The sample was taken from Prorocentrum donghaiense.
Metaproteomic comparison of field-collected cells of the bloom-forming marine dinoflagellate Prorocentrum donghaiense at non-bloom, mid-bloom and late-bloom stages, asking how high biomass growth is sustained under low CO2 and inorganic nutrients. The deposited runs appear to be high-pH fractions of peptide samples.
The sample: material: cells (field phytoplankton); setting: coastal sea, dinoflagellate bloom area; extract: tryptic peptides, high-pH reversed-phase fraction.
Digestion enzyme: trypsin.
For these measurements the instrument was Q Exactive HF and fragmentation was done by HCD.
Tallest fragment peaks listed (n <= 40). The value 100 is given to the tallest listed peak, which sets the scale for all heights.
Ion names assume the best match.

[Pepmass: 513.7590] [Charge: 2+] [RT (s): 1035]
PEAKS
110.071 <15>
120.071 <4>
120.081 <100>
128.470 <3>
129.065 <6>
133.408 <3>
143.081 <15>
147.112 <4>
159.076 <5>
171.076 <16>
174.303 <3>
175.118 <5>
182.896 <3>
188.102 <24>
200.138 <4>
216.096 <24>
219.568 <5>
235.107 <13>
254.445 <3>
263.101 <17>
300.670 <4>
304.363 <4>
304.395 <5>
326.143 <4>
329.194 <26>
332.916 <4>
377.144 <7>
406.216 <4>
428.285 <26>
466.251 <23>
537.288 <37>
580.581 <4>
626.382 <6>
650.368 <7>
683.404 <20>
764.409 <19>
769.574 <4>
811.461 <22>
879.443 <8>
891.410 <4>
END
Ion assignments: [(175.118, "y1"), (329.194, "y3"), (466.251, "y4"), (537.288, "y5"), (650.368, "y6"), (764.409, "y7"), (879.443, "y8"), (263.101, "b2"), (377.144, "b3"), (235.107, "a2"), (110.071, "imm. H"), (120.081, "imm. F")]
Putative peptide: FDNLAHGPR (0.99)
Modifications: none
Theoretical neutral mass: 1025.5043 Da
Precursor mass error: -0.8 ppm
Cleavages seen: 7 of 8
Residues the ladder does not order: G7-P8